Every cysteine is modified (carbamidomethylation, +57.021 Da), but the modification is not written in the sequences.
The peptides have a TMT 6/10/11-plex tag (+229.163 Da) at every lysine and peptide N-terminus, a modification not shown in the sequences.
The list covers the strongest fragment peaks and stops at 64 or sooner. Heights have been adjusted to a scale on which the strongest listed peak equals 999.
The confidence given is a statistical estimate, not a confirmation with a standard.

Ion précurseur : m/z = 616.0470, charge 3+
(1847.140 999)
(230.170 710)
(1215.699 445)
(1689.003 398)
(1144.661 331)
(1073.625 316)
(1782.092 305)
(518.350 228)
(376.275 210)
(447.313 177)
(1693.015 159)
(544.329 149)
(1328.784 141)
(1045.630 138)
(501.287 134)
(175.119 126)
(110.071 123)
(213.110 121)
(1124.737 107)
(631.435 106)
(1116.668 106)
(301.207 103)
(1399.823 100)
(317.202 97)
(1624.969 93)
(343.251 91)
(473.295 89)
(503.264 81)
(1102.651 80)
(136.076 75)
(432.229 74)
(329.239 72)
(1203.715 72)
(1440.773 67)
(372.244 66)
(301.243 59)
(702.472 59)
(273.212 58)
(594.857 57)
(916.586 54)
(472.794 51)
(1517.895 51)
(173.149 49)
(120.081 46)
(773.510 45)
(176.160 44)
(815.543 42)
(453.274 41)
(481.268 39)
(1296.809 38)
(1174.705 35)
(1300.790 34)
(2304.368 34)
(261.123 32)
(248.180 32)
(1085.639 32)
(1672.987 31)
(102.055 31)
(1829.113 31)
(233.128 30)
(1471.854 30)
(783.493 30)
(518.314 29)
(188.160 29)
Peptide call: VKEEEAALAAK
Assignment confidence: very strong, 99%
PTMs: only the fixed ones
Elemental formula: C74[13C]12H147N16[15N]3O24
Calculated monoisotopic mass: 1845.1180 Da
Source protein: Periplakin (PPL, O60437)
Organism: Homo sapiens
Measured neutral mass: 1845.119 Da
Residues the ladder does not order: K2-E3
Matched peaks: 376.275: y1 +K | 447.313: y2 +A | 518.350: y3 +A | 631.435: y4 +L | 702.472: y5 +A | 773.510: y6 +A | 1517.895: y10 | 329.239: b1 +V | 815.543: b3 +KE | 472.794: b4^2 +E | 1073.625: b5 +E | 1144.661: b6 +A | 1215.699: b7 +A | 1328.784: b8 +L | 1399.823: b9 +A | 301.243: a1 | 1045.630: a5 | 1116.668: a6 | 1300.790: a8 | 102.055: imm(E) | 230.170: tag ion

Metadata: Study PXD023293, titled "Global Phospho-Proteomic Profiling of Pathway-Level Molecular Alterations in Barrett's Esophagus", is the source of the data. This sample is of Homo sapiens origin. The sample: material: esophageal biopsy; multiplexed: Barrett's esophagus, paired adjacent normal and non-Barrett's control biopsies. For digestion, trypsin was used. Run on Q Exactive HF-X. Fragment m/z values are singly charged equivalents where a charge could be assigned, and as recorded otherwise.